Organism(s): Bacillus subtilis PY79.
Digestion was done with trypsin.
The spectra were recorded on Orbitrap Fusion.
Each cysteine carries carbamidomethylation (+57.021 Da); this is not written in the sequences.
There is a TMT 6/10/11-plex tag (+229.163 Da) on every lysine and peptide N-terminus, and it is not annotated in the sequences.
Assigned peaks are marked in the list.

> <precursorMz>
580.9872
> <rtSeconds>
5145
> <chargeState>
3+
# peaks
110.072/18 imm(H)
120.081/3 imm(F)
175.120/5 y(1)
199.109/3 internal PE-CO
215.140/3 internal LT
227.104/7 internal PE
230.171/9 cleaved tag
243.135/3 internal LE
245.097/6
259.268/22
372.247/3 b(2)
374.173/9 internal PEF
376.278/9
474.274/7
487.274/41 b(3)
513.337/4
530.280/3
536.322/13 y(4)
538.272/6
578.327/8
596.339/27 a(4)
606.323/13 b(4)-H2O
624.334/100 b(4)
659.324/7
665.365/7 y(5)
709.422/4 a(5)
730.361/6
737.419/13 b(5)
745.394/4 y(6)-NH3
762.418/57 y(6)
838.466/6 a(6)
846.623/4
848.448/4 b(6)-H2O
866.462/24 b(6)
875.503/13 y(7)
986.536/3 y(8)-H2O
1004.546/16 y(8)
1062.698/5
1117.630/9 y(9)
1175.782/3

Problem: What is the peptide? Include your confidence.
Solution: AAN[Deamidated]HLEIPEFLTR (prob. 99%)

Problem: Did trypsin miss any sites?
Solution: There are none.

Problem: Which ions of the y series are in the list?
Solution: y1, y4, y5, y6, y7, y8 and y9.